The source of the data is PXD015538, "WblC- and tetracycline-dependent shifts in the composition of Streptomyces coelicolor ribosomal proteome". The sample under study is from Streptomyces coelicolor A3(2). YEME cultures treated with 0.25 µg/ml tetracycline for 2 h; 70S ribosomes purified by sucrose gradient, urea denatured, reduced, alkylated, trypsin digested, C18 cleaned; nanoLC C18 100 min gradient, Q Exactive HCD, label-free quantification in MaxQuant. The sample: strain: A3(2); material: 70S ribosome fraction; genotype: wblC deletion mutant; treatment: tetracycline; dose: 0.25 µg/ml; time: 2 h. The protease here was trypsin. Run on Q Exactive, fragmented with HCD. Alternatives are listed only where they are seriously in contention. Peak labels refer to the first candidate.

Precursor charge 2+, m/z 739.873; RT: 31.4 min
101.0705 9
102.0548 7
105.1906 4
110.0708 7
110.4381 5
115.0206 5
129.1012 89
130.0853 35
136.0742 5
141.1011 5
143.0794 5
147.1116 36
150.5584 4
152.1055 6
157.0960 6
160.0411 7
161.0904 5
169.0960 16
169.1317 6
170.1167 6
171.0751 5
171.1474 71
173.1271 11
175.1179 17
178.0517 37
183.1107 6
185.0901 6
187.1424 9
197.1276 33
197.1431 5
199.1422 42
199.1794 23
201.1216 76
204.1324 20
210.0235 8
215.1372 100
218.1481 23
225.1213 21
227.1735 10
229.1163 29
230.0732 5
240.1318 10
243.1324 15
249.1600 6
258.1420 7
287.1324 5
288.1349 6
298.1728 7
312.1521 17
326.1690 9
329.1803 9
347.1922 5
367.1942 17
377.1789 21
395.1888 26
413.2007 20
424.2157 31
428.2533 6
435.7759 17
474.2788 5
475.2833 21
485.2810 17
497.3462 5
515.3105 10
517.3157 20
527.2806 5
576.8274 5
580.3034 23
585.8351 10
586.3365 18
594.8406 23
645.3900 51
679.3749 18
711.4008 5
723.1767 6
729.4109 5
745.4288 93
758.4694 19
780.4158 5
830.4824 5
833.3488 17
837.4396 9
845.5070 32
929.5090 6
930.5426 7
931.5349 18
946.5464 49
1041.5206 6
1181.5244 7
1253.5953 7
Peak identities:
147.1116 y1 +K
204.1324 y2 +G
367.1942 y3 +Y
424.2157 y4 +G
580.3034 y6 +GV
679.3749 y7 +V
780.4158 y8 +T
837.4396 y9 +G
1181.5244 y13
199.1422 b2 +VV
527.2806 b6
129.1012 y1-H2O
130.0853 y1-NH3
171.1474 a2
230.0732 internal GDG
240.1318 internal GTV-H2O
258.1420 internal GTV
377.1789 internal GVGY
136.0742 Y immonium
Ranking:
- VVVGDGDGTVGVGYGK, probability 0.99
Theoretical neutral mass: 1477.7413 Da
Backbone bonds with an ion: 11 of 15
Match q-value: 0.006
From protein: Small ribosomal subunit protein uS5 (rpsE, P46790)
Position in protein: 60-75
Species: Streptomyces coelicolor
Peptide ends: one end was not made by the enzyme